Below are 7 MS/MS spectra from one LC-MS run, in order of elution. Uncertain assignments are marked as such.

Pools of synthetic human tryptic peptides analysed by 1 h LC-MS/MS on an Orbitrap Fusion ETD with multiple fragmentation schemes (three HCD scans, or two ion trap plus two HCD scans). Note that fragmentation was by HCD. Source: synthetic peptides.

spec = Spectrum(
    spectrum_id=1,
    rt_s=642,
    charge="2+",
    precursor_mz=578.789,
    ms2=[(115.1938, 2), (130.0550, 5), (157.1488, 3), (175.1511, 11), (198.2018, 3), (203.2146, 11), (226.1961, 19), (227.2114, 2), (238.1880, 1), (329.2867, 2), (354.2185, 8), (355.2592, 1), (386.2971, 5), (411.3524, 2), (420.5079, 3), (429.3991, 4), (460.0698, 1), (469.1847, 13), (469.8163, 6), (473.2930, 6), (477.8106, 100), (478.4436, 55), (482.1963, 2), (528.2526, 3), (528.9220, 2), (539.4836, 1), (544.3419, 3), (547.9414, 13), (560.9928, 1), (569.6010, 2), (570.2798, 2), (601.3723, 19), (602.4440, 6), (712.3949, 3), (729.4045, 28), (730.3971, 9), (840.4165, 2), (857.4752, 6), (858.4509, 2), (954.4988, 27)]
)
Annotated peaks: 570.2798 is parent-NH3^2+
Putative IDs:
#1 TTPQQGASGPGR 60%
#2 another sequence or form 40%

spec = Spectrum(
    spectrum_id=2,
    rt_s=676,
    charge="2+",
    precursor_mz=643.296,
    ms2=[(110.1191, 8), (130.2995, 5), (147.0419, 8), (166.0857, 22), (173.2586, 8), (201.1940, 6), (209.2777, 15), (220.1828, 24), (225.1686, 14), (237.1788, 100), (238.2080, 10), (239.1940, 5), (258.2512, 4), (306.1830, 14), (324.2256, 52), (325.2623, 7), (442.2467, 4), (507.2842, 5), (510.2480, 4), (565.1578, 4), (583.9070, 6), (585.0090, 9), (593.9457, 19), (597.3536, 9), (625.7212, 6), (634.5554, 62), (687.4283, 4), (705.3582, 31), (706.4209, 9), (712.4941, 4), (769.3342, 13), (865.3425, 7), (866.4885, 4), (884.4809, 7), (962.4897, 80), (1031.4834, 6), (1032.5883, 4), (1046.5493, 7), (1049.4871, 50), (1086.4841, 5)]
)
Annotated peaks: no ion series assigned
Putative IDs:
#1 VHSPC[+57.0215]PTSGSEK 60%
#2 another sequence or form 40%

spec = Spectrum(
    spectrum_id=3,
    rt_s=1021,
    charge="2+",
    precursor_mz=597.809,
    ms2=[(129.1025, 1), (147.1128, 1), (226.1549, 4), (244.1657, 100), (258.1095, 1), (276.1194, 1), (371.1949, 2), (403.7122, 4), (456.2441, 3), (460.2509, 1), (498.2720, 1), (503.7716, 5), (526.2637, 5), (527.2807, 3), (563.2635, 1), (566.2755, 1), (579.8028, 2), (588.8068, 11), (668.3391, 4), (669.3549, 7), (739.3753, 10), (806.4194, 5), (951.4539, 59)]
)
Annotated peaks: 129.1025 is y1-H2O, 147.1128 is y1, 226.1549 is y2-H2O, 244.1657 is y2, 258.1095 is b3-H2O, 276.1194 is b3, 371.1949 is b4-H2O, 403.7122 is y8^2+, 456.2441 is y4, 460.2509 is y9^2+, 503.7716 is y10^2+, 526.2637 is b5, 527.2807 is y5, 588.8068 is parent-H2O^2+, 668.3391 is b7, 669.3549 is y7, 739.3753 is b8, 806.4194 is y8, 951.4539 is b10
Putative IDs:
#1 STSLHAAAPDPK 99%
Modifications: none | Chemical formula: C51H83N15O18 | Cleavages seen: 8 of 11

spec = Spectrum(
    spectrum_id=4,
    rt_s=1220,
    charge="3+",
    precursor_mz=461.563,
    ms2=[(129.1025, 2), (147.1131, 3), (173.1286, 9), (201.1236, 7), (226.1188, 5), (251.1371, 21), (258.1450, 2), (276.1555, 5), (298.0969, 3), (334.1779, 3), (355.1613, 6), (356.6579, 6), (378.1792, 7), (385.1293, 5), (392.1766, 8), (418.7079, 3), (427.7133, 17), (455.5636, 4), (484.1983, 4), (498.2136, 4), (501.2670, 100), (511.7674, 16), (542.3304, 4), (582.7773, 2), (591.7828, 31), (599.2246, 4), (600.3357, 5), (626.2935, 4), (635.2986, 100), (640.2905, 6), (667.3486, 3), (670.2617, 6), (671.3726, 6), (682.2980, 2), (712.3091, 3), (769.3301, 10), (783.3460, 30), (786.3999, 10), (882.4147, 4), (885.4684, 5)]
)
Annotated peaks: 129.1025 is y1-H2O, 147.1131 is y1, 173.1286 is a2, 201.1236 is b2, 226.1188 is int. PQ, 251.1371 is y4^2+, 258.1450 is y2-H2O, 276.1555 is y2, 298.0969 is int. C[+57.0215]H, 355.1613 is int. PQE, 356.6579 is b6^2+, 385.1293 is int. SC[+57.0215]H, 392.1766 is b7^2+, 455.5636 is parent-H2O^3+, 484.1983 is int. SC[+57.0215]HV, 498.2136 is b4, 501.2670 is y4, 511.7674 is y9^2+, 582.7773 is y10-H2O^2+, 591.7828 is y10^2+, 600.3357 is y5, 626.2935 is y11-H2O^2+, 635.2986 is y11^2+, 671.3726 is y6, 712.3091 is b6, 783.3460 is b7, 786.3999 is y7, 882.4147 is b8, 885.4684 is y8
Putative IDs:
#1 LSC[+57.0215]HVDAVPQEK 99%
Modifications: carbamidomethylation on C3 | Chemical formula: C58H95N17O20S | Cleavages seen: 10 of 11

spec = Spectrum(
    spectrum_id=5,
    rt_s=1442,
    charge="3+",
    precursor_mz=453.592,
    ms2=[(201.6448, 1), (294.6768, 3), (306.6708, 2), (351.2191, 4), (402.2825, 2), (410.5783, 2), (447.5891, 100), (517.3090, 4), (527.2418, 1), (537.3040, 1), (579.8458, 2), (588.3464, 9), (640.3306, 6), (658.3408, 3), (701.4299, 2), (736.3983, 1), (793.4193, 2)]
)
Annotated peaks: 201.6448 is y3^2+, 294.6768 is y5^2+, 351.2191 is y6^2+, 402.2825 is y3, 410.5783 is y11^3+, 447.5891 is parent-H2O^3+, 517.3090 is y4, 527.2418 is b5-H2O, 579.8458 is y10^2+, 588.3464 is y5, 640.3306 is b6-H2O, 658.3408 is b6, 701.4299 is y6
Putative IDs:
#1 EAKESILADVRK 90%
Modifications: none | Chemical formula: C58H103N17O20 | Cleavages seen: 6 of 11

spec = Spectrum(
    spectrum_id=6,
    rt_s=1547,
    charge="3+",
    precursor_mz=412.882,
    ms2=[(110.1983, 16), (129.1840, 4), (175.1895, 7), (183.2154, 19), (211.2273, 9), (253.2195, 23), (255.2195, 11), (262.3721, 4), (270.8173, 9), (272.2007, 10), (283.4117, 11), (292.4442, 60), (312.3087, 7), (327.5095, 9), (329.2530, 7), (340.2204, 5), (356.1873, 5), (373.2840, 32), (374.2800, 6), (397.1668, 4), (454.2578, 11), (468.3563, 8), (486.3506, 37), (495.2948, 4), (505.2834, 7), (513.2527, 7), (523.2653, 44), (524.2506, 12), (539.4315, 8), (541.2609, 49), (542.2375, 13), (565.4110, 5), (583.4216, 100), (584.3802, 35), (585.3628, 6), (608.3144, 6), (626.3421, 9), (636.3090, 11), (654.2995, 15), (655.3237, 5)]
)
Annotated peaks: 356.1873 is y3-NH3
Putative IDs:
#1 HDSGGSLPLTPR 60%
#2 another sequence or form 40%

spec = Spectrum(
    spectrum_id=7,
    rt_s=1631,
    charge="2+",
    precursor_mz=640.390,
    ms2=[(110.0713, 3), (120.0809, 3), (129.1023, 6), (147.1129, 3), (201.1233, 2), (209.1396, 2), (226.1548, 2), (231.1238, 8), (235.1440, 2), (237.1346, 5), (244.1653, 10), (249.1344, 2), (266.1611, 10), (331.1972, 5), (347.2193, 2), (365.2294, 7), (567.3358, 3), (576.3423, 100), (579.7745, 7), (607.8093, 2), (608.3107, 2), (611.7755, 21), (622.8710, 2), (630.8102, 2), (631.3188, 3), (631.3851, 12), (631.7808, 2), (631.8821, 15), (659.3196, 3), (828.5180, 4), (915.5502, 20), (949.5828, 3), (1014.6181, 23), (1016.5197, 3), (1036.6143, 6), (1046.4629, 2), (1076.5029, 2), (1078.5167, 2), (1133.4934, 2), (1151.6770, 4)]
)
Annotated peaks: 110.0713 is immonium H, 129.1023 is y1-H2O, 147.1129 is y1, 201.1233 is int. LS, 209.1396 is int. HV-CO, 226.1548 is y2-H2O, 237.1346 is int. HV, 244.1653 is y2, 249.1344 is b2-NH3, 266.1611 is b2, 331.1972 is y3, 347.2193 is b3-H2O, 365.2294 is b3, 567.3358 is b11^2+, 576.3423 is y11^2+, 631.3851 is parent-H2O^2+, 631.8821 is parent-NH3^2+, 828.5180 is y8, 915.5502 is y9, 949.5828 is b9, 1014.6181 is y10, 1036.6143 is b10, 1151.6770 is y11
Putative IDs:
#1 KHVSGITLLSPK 99%
Modifications: none | Chemical formula: C58H102N16O16 | Cleavages seen: 7 of 11